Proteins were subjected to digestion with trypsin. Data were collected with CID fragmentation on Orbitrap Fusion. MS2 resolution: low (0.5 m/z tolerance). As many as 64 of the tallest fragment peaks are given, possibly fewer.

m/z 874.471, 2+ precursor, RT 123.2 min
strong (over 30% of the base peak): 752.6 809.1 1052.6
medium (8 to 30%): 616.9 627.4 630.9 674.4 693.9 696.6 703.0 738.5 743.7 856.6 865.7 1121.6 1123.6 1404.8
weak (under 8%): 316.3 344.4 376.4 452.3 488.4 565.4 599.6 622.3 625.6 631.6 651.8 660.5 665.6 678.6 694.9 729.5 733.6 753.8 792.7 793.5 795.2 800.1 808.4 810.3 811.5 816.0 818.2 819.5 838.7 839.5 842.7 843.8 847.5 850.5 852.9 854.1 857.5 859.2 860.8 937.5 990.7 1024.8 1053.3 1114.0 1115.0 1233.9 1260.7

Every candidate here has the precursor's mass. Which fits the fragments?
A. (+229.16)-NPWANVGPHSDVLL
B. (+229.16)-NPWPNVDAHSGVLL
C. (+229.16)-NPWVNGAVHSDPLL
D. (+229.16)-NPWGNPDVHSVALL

Option B. Matched b and y ions stand at 7 for A, 19 for B, 7 for C and 9 for D.

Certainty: confident
Interpreted peaks: y5 488.4, a3 599.6, y6 625.6, b3 627.4, b9++ 630.9, b10++ 674.4, y7-H2O 678.6, y13-H2O++ or b11-H2O++ 693.9, y7 or a4 696.6, y13++ or b11++ 703.0, b12-H2O++ 743.7, b12++ 752.6, b13++ 809.1, y8 811.5, precursor-H2O++ 865.7, b6 937.5, b7 1052.6, y11 1121.6, b8 1123.6, b9 1260.7, y13 or b11 1404.8